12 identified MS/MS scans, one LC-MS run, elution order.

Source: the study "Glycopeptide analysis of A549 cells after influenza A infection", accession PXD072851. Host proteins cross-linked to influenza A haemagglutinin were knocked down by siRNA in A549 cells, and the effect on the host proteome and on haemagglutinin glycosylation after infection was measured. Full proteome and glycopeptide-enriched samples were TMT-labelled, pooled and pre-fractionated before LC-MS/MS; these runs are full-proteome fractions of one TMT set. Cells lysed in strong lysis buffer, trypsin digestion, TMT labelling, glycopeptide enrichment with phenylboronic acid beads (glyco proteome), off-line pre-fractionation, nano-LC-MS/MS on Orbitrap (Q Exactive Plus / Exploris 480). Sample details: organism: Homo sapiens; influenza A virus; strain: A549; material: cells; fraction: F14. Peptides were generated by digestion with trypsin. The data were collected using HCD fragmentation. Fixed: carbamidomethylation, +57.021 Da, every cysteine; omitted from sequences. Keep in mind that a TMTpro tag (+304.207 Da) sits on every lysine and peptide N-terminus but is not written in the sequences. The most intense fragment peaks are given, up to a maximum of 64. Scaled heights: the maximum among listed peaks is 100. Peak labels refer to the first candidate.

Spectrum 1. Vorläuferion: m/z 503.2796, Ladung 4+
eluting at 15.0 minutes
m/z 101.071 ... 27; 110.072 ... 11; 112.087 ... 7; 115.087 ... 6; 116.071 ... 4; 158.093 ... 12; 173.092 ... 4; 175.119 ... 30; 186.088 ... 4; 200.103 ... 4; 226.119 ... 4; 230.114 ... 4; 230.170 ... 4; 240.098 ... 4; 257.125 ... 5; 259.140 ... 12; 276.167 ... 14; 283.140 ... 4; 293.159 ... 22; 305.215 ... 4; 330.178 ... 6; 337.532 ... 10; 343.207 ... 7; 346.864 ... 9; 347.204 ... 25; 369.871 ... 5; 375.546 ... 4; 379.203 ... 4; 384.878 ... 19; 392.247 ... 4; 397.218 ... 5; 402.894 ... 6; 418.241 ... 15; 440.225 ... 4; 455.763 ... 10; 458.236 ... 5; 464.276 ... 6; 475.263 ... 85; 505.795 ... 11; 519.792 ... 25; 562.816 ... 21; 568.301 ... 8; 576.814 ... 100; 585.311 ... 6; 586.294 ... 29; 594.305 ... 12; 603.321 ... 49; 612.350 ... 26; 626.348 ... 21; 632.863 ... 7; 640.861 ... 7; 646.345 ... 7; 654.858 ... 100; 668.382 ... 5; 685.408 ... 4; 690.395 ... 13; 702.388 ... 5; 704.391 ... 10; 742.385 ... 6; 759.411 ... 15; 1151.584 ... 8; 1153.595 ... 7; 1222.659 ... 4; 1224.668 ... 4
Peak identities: 576.814 -> b7^2+ | 654.858 -> b9^2+ | 475.263 -> y5 | 603.321 -> y6 | 175.119 -> y1 | 586.294 -> y6-NH3 | 101.071 -> immonium Q | 519.792 -> b6^2+ | 347.204 -> y3 | 293.159 -> y6-H2O^2+ | 626.348 -> b8^2+ | 384.878 -> b7^3+ | 759.411 -> y8 | 418.241 -> y4 | 276.167 -> y2 | 259.140 -> y2-NH3 | 158.093 -> y1-NH3 | 110.072 -> immonium H | 704.391 -> b10^2+ | 455.763 -> b5^2+ | 346.864 -> b6^3+ | 568.301 -> b7-NH3^2+ | 343.207 -> b3^2+ | 112.087 -> immonium R-NH3 | 646.345 -> b9-NH3^2+ | 585.311 -> y6-H2O | 330.178 -> y3-NH3 | 742.385 -> y8-NH3 | 702.388 -> y7 | 458.236 -> y5-NH3 | 257.125 -> int. QQ | 668.382 -> b3-NH3 | 305.215 -> intact tag | 173.092 -> int. AT | 200.103 -> int. GAA | 392.247 -> b1 | 685.408 -> b3 | 186.088 -> int. QG | 226.119 -> int. PQ
Match: SHRPQQNVGVQGAATR
Assignment confidence: 0.99
Alternative assignments: none found
Mods: only the fixed ones; Measured neutral mass: 2009.089 Da

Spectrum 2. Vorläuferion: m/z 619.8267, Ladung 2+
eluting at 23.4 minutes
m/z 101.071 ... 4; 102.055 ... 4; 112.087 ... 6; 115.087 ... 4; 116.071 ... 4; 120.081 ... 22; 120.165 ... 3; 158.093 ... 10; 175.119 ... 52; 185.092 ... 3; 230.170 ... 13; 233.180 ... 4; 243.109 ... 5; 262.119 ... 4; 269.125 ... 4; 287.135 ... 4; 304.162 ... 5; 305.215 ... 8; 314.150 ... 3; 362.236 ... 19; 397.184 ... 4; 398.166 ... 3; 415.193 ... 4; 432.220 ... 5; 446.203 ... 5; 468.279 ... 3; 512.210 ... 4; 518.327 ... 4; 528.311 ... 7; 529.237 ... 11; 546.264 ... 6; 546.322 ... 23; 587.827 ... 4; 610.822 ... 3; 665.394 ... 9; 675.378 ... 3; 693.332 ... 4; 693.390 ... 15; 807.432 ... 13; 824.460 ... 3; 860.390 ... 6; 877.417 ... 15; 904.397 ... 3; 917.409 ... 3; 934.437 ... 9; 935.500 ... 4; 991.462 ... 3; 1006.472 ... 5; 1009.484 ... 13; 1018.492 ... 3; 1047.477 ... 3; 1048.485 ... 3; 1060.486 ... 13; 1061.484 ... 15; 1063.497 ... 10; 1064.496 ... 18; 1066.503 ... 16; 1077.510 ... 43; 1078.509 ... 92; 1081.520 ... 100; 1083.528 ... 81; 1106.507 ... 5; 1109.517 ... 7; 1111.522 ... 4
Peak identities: 175.119 -> y1 | 546.322 -> b3 | 120.081 -> immonium F | 362.236 -> b1 | 877.417 -> y7 | 693.390 -> b4 | 807.432 -> b5 | 529.237 -> y4-NH3 | 158.093 -> y1-NH3 | 665.394 -> a4 | 305.215 -> intact tag | 528.311 -> b3-H2O | 860.390 -> y7-NH3 | 112.087 -> immonium R-NH3 | 546.264 -> y4 | 304.162 -> y2 | 446.203 -> int. PSFN | 432.220 -> y3 | 101.071 -> immonium Q | 693.332 -> y5 | 287.135 -> y2-NH3 | 518.327 -> a3 | 935.500 -> b6 | 415.193 -> y3-NH3 | 102.055 -> immonium E | 610.822 -> prec-H2O^2+ | 675.378 -> b4-H2O
Match: GPSFNQER
Assignment confidence: 0.99
Alternative assignments: none found
Mods: only the fixed ones; Measured neutral mass: 1237.639 Da

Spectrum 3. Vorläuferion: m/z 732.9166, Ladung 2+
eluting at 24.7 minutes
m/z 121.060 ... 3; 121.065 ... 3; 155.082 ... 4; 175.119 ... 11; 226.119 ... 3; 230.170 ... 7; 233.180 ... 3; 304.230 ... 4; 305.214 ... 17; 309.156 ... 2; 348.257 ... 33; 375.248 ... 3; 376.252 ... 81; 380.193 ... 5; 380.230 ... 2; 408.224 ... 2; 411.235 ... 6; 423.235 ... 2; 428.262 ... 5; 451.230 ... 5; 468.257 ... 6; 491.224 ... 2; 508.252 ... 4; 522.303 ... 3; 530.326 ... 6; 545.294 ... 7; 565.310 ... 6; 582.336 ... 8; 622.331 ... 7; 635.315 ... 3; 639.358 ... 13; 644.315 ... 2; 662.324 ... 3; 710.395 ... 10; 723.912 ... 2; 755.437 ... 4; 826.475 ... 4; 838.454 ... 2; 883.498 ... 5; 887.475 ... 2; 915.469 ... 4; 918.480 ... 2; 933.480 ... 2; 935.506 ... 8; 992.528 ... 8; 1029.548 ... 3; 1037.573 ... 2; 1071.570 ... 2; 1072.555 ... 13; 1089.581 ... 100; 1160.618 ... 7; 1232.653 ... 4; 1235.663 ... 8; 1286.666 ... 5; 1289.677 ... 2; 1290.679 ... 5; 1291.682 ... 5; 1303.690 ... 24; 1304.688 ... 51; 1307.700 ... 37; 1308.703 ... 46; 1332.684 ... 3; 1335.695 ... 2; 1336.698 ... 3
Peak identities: 1089.581 -> y12 | 376.252 -> b1 | 348.257 -> a1 | 305.214 -> intact tag | 639.358 -> y7 | 1072.555 -> y12-NH3 | 175.119 -> y1 | 710.395 -> y8 | 582.336 -> y6 | 992.528 -> y11 | 935.506 -> y10 | 622.331 -> y7-NH3 | 545.294 -> y12^2+ | 530.326 -> b3 | 411.235 -> y4-NH3 | 565.310 -> y6-NH3 | 468.257 -> y10^2+ | 883.498 -> b7 | 428.262 -> y4 | 451.230 -> int. PGPQA | 380.193 -> int. PGPQ | 508.252 -> int. PGPQAG | 826.475 -> b6 | 155.082 -> int. PG | 755.437 -> b5 | 226.119 -> int. PQ | 408.224 -> int. PGPGV | 838.454 -> y9 | 309.156 -> int. GPGP | 918.480 -> y10-NH3 | 723.912 -> prec-H2O^2+ | 1037.573 -> b9
Match: APGPQAGPGPGVR
Assignment confidence: 0.99
Alternative assignments: none found
Mods: only the fixed ones; Measured neutral mass: 1463.819 Da

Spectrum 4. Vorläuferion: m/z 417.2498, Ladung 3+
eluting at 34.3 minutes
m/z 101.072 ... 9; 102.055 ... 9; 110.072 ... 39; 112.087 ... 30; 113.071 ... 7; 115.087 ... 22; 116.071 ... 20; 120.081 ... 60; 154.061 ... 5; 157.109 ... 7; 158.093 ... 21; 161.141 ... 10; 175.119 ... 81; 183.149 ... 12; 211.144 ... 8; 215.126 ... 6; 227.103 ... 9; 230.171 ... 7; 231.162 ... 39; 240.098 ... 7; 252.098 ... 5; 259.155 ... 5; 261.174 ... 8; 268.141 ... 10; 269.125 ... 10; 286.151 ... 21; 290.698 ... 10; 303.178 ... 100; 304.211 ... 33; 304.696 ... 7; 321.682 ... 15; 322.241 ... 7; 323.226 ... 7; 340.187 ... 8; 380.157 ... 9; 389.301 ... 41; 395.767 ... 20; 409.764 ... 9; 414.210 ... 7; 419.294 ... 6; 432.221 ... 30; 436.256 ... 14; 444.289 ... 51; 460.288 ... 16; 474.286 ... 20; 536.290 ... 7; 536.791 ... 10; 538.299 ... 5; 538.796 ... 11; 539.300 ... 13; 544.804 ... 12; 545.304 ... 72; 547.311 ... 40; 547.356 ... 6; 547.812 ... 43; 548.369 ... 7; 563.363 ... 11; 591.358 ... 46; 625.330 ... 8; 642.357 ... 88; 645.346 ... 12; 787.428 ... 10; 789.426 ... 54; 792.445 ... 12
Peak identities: 303.178 -> y2 | 642.357 -> y5 | 175.119 -> y1 | 545.304 -> y4 | 120.081 -> immonium F | 789.426 -> y6 | 591.358 -> b2-NH3 | 231.162 -> b1^2+ | 432.221 -> y3 | 112.087 -> immonium R-NH3 | 286.151 -> y2-NH3 | 158.093 -> y1-NH3 | 474.286 -> b5^2+ | 321.682 -> y5^2+ | 183.149 -> int. PL-CO | 409.764 -> b4^2+ | 102.055 -> immonium E | 101.072 -> immonium Q | 625.330 -> y5-NH3 | 211.144 -> int. PL | 340.187 -> int. PLE | 304.696 -> b2^2+ | 414.210 -> y3-H2O | 157.109 -> y1-H2O
Match: RFPLEQR
Assignment confidence: 0.99
Alternative assignments: none found
Mods: only the fixed ones; Measured neutral mass: 1248.728 Da

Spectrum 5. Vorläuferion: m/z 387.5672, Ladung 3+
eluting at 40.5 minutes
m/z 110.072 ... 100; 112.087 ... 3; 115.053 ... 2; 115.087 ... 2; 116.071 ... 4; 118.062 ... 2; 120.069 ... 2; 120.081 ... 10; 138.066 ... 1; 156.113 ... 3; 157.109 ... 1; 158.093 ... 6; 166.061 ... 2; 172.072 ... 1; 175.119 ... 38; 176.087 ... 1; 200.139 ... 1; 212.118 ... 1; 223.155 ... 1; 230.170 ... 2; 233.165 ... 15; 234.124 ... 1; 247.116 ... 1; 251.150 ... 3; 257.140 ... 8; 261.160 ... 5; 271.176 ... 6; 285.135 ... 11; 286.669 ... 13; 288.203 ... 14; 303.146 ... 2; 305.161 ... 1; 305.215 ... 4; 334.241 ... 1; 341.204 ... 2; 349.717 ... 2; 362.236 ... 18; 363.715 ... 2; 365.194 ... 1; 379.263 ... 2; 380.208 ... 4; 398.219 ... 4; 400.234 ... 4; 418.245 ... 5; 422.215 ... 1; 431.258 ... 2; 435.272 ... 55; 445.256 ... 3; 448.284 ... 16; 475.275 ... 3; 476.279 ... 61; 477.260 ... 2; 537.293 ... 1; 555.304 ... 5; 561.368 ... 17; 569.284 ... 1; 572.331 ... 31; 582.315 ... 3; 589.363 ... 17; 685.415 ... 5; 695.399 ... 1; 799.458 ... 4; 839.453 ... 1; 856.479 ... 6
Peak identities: 110.072 -> immonium H | 476.279 -> b2 | 435.272 -> y3 | 175.119 -> y1 | 572.331 -> y4 | 362.236 -> b1 | 561.368 -> a3 | 589.363 -> b3 | 448.284 -> a2 | 233.165 -> int. FI-CO | 288.203 -> y2 | 286.669 -> y4^2+ | 285.135 -> int. HF | 120.081 -> immonium F | 257.140 -> int. HF-CO | 271.176 -> y2-NH3 | 158.093 -> y1-NH3 | 685.415 -> y5 | 418.245 -> y3-NH3 | 555.304 -> y4-NH3 | 261.160 -> int. FI | 400.234 -> y6^2+ | 305.215 -> intact tag | 799.458 -> y6 | 398.219 -> int. LHF | 112.087 -> immonium R-NH3 | 251.150 -> int. LH | 363.715 -> b4^2+ | 334.241 -> a1 | 223.155 -> int. LH-CO | 365.194 -> int. NLH | 157.109 -> y1-H2O
Match: GNLHFIR
Assignment confidence: 0.99
Alternative assignments: none found
Mods: only the fixed ones; Measured neutral mass: 1159.680 Da

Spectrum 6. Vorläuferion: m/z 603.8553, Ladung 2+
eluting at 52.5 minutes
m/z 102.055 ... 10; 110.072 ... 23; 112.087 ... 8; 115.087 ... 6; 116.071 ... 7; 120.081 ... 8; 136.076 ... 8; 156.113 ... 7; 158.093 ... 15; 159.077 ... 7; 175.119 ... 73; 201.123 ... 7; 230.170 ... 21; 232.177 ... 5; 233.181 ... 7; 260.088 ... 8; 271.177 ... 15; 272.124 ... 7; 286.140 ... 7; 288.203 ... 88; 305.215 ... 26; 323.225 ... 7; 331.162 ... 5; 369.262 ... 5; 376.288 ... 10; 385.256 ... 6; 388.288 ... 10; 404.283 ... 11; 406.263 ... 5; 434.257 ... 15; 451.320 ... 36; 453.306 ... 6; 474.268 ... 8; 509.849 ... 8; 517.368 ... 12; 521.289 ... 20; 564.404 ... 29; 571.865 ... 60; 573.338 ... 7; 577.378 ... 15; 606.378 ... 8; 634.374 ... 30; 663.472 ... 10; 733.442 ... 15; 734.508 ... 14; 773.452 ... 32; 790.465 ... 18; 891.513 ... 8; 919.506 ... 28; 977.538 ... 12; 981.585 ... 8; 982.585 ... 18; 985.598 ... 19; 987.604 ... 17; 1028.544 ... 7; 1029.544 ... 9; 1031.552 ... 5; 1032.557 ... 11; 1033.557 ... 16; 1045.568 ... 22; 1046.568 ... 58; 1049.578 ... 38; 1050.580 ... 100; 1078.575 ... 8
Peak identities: 288.203 -> y2 | 175.119 -> y1 | 773.452 -> y7 | 634.374 -> b3 | 919.506 -> b6 | 305.215 -> intact tag | 521.289 -> b2 | 790.465 -> b5 | 434.257 -> b1 | 733.442 -> b4 | 158.093 -> y1-NH3 | 271.177 -> y2-NH3 | 102.055 -> immonium E | 112.087 -> immonium R-NH3 | 606.378 -> a3 | 474.268 -> y4 | 891.513 -> a6 | 286.140 -> int. VGE | 573.338 -> y5 | 406.263 -> a1
Match: ESIVGEIR
Assignment confidence: 0.99
Alternative assignments: none found
Mods: only the fixed ones; Measured neutral mass: 1205.696 Da

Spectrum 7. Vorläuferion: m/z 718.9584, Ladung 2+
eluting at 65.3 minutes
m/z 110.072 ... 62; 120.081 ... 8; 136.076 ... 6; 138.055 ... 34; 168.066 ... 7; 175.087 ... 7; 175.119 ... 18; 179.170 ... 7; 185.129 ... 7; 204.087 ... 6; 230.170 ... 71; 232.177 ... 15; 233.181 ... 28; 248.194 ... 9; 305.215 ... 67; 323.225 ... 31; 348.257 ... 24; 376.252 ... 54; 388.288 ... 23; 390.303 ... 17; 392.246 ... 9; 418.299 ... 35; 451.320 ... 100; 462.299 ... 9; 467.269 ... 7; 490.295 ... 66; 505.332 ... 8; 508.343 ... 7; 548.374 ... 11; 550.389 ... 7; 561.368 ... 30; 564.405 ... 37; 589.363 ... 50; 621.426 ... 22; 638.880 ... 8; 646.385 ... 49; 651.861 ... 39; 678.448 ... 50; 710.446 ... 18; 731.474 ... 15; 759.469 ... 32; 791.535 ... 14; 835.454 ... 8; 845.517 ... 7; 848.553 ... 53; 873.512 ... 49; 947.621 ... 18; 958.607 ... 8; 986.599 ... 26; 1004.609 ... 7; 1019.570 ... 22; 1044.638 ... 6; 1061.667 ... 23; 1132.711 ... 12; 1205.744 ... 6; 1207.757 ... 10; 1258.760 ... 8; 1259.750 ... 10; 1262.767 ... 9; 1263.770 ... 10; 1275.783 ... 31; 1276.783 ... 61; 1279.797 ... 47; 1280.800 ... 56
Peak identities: 451.320 -> y1 | 305.215 -> intact tag | 490.295 -> b2 | 376.252 -> b1 | 848.553 -> y5 | 678.448 -> y3 | 589.363 -> b3 | 873.512 -> b6 | 646.385 -> b4 | 564.405 -> y2 | 759.469 -> b5 | 561.368 -> a3 | 986.599 -> b7 | 348.257 -> a1 | 1061.667 -> y7 | 947.621 -> y6 | 710.446 -> prec-NH3^2+ | 731.474 -> a5 | 791.535 -> y4 | 462.299 -> a2 | 958.607 -> a7 | 845.517 -> a6 | 1044.638 -> y7-NH3
Match: ANVGLNLK
Assignment confidence: 0.99
Alternative assignments: none found
Mods: only the fixed ones; Measured neutral mass: 1435.902 Da

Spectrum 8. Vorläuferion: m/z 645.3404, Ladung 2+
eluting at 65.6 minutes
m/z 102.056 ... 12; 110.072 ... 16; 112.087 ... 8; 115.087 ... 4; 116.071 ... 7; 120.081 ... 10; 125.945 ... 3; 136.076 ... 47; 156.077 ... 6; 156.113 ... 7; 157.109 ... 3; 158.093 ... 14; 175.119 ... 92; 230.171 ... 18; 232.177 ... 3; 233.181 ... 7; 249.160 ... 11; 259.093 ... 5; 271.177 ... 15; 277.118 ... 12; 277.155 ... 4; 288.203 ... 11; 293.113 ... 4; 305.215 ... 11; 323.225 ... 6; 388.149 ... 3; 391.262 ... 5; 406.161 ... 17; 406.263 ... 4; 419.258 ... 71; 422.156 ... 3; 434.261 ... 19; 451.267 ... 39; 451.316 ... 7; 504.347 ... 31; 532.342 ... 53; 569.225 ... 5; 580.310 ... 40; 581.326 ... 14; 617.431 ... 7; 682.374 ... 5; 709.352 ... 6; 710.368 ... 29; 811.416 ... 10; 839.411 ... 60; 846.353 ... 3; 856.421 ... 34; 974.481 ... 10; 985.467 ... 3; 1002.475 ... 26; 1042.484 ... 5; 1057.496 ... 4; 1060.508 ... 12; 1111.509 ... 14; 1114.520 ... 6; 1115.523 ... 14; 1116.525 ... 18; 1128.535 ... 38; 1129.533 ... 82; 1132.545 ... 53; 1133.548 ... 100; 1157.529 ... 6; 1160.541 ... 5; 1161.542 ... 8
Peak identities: 175.119 -> y1 | 839.411 -> b4 | 136.076 -> immonium Y | 580.310 -> y4 | 451.267 -> y3 | 856.421 -> y6 | 710.368 -> b3 | 1002.475 -> b5 | 434.261 -> b1 | 406.161 -> int. FEE | 271.177 -> y2-NH3 | 581.326 -> b2 | 158.093 -> y1-NH3 | 102.056 -> immonium E | 288.203 -> y2 | 305.215 -> intact tag | 974.481 -> a5 | 120.081 -> immonium F | 811.416 -> a4 | 112.087 -> immonium R-NH3 | 709.352 -> y5 | 569.225 -> int. FEEY | 682.374 -> a3 | 406.263 -> a1 | 157.109 -> y1-H2O | 422.156 -> int. EEY | 388.149 -> int. FEE-H2O
Match: EFEEYIR
Assignment confidence: 0.99
Alternative assignments: none found
Mods: only the fixed ones; Measured neutral mass: 1288.666 Da

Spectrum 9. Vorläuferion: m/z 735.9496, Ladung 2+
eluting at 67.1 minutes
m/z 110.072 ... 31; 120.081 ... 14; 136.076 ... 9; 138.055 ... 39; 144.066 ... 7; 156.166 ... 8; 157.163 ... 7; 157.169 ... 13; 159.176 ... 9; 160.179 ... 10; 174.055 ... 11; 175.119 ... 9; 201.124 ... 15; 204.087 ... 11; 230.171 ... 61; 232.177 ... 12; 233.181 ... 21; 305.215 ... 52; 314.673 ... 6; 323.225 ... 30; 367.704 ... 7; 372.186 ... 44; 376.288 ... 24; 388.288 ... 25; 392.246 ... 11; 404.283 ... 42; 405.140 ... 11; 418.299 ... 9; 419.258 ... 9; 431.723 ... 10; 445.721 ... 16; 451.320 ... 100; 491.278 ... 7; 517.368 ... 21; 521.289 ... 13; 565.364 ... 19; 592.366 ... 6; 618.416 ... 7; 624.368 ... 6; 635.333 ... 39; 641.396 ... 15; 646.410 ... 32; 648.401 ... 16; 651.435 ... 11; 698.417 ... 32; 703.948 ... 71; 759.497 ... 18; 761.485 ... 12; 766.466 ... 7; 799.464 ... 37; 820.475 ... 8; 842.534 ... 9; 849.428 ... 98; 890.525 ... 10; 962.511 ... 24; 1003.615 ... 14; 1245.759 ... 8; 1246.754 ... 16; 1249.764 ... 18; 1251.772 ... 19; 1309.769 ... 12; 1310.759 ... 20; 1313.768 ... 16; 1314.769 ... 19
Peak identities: 451.320 -> y1 | 703.948 -> prec-CH4SO^2+ | 305.215 -> intact tag | 404.283 -> b1 | 646.410 -> b3 | 376.288 -> a1 | 517.368 -> b2 | 565.364 -> y2 | 759.497 -> b4 | 648.401 -> y3-CH4SO | 1003.615 -> y6-CH4SO | 761.485 -> y4-CH4SO | 890.525 -> y5-CH4SO | 842.534 -> b5-CH4SO | 618.416 -> a3
Match: VLELM(ox)NK
Assignment confidence: 0.99
Alternative assignments: none found
Mods: oxidation on M5; Measured neutral mass: 1469.885 Da

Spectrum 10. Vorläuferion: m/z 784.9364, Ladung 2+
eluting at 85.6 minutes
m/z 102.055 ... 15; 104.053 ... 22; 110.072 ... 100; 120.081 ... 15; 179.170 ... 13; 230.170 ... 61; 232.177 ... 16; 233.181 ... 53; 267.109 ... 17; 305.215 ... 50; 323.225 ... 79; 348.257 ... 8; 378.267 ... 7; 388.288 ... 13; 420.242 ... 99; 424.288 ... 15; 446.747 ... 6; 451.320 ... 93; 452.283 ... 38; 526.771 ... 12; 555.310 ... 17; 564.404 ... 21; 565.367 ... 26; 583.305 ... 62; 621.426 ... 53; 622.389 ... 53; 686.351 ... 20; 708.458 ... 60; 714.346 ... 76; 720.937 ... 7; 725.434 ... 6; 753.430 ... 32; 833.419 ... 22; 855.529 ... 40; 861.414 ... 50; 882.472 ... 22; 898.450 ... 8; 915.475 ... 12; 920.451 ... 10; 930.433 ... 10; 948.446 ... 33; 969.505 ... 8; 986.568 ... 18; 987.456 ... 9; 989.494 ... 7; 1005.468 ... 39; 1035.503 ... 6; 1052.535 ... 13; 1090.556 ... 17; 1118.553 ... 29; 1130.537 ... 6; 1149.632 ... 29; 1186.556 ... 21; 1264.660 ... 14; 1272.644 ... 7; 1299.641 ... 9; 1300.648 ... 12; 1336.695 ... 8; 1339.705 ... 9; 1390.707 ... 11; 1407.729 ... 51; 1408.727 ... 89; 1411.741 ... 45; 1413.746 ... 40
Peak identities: 420.242 -> b1 | 451.320 -> y1 | 714.346 -> b3 | 583.305 -> b2 | 708.458 -> y4 | 621.426 -> y3 | 861.414 -> b4 | 305.215 -> intact tag | 855.529 -> y5 | 1005.468 -> b6 | 948.446 -> b5 | 1149.632 -> y7 | 1118.553 -> b7 | 104.053 -> immonium M | 833.419 -> a4 | 564.404 -> y2 | 686.351 -> a3 | 986.568 -> y6 | 1090.556 -> a7 | 555.310 -> a2 | 120.081 -> immonium F | 930.433 -> b5-H2O | 920.451 -> a5 | 987.456 -> b6-H2O
Match: DYMFSGLK
Assignment confidence: 0.99
Alternative assignments: none found
Mods: only the fixed ones; Measured neutral mass: 1567.858 Da

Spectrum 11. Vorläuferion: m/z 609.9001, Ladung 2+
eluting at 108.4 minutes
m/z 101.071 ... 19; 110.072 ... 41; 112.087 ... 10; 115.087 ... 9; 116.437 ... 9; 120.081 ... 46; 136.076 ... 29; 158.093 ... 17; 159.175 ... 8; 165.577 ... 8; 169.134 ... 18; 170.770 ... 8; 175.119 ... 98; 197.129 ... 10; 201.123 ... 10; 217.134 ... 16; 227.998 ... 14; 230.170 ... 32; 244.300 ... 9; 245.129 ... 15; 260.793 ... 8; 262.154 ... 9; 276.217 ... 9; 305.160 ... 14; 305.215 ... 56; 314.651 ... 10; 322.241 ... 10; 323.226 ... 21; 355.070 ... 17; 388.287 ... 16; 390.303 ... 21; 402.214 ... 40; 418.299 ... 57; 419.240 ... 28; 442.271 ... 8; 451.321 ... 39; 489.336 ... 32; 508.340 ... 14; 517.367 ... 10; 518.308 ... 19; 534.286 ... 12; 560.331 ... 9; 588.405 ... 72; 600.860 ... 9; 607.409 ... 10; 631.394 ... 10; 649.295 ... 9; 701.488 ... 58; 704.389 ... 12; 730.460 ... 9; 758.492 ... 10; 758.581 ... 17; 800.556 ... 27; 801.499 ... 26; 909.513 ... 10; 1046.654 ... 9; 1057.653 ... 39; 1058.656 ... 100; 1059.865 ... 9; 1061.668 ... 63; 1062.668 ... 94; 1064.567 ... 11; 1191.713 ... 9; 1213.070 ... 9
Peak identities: 175.119 -> y1 | 588.405 -> b3 | 701.488 -> b4 | 418.299 -> b1 | 305.215 -> intact tag | 120.081 -> immonium F | 402.214 -> y3-NH3 | 489.336 -> b2 | 419.240 -> y3 | 800.556 -> b5 | 801.499 -> y7 | 390.303 -> a1 | 518.308 -> y4 | 158.093 -> y1-NH3 | 305.160 -> y2-NH3 | 112.087 -> immonium R-NH3 | 631.394 -> y5 | 730.460 -> y6
Match: LAVLVPFR
Assignment confidence: 0.99
Alternative assignments: none found
Mods: only the fixed ones; Measured neutral mass: 1217.786 Da

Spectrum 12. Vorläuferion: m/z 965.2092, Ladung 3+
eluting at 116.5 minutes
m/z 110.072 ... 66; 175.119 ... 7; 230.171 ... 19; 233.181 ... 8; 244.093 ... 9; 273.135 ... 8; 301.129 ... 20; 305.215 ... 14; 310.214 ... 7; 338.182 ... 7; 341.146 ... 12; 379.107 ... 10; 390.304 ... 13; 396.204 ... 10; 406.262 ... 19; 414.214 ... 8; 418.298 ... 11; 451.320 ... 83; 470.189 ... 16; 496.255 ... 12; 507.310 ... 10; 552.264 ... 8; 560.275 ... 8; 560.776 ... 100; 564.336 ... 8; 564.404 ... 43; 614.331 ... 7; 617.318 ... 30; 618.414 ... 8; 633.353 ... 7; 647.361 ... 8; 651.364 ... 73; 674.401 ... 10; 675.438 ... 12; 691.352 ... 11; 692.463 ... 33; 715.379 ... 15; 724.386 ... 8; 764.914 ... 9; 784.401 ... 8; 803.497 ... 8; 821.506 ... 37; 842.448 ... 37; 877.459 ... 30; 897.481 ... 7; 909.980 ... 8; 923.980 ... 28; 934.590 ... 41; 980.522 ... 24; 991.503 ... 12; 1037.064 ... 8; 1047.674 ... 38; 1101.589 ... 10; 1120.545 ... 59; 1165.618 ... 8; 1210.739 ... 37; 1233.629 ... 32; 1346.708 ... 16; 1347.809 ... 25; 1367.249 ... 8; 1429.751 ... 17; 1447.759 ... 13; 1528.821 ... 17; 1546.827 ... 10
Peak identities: 451.320 -> y1 | 651.364 -> b4 | 110.072 -> immonium H | 1120.545 -> b8 | 564.404 -> y2 | 934.590 -> y5 | 1047.674 -> y6 | 842.448 -> b13^2+ | 821.506 -> y4 | 1210.739 -> y7 | 692.463 -> y3 | 1233.629 -> b9 | 877.459 -> b6 | 923.980 -> b14^2+ | 1347.809 -> y8 | 980.522 -> b15^2+ | 301.129 -> int. HY | 406.262 -> b1 | 1429.751 -> b11-H2O | 1528.821 -> b12-H2O | 1346.708 -> b10 | 470.189 -> int. PENE | 305.215 -> intact tag | 1447.759 -> b11 | 341.146 -> int. PEN | 675.438 -> y3-NH3 | 991.503 -> b7 | 1546.827 -> b12 | 507.310 -> b2 | 1101.589 -> b17^2+ | 674.401 -> y8^2+ | 244.093 -> int. EN | 564.336 -> b3 | 1037.064 -> b16^2+ | 1165.618 -> b18^2+ | 273.135 -> int. HY-CO | 414.214 -> int. HYL | 803.497 -> y4-H2O | 633.353 -> b4-H2O | 338.182 -> int. TVH
Match: TTGSPENEILTVHYLLEQIK
Assignment confidence: 0.99
Alternative assignments: none found
Mods: only the fixed ones; Measured neutral mass: 2892.606 Da